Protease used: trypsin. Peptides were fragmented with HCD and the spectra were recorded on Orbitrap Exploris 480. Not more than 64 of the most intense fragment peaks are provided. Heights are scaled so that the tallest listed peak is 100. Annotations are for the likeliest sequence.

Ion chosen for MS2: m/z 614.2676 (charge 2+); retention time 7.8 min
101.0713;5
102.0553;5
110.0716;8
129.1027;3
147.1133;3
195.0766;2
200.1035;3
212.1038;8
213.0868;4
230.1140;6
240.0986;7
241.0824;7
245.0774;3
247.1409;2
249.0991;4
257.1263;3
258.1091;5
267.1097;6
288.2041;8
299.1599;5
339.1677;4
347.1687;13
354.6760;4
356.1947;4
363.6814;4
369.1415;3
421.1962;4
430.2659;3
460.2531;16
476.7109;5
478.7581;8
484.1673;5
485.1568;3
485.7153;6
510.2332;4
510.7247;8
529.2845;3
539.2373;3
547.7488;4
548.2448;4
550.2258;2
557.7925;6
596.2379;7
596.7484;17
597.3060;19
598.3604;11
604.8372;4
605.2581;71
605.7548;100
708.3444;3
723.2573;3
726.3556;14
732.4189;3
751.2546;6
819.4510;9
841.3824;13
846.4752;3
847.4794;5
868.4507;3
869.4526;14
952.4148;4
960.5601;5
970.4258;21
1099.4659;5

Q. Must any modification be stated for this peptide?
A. No, nothing to report.

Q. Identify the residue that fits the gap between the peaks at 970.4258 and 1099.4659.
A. The spacing of 129.0401 matches glutamate (E), whose residue mass is 129.0426.

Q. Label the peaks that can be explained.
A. 347.1687 (y3), 460.2531 (y4), 299.1599 (y5^2), 726.3556 (y6), 363.6814 (y6^2), 841.3824 (y7), 421.1962 (y7^2), 970.4258 (y8), 485.7153 (y8^2), 1099.4659 (y9), 258.1091 (b2), 547.7488 (b9^2), 708.3444 (y6-H2O), 354.6760 (y6-H2O^2), 952.4148 (y8-H2O), 476.7109 (y8-H2O^2), 240.0986 (b2-H2O), 241.0824 (b2-NH3), 369.1415 (b3-H2O), 484.1673 (b4-H2O), 485.1568 (b4-NH3), 751.2546 (b6-NH3), 510.2332 (b8-H2O^2), 510.7247 (b8-NH3^2), 539.2373 (b9-NH3^2), 101.0713 (a1), 230.1140 (a2), 605.2581 (prec-H2O^2), 605.7548 (prec-NH3^2), 245.0774 (int. ED), 249.0991 (int. EH-H2O), 267.1097 (int. EH), 102.0553 (imm(E)), 110.0716 (imm(H))

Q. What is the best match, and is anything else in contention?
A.
#1 QEEDEHLRGD	99%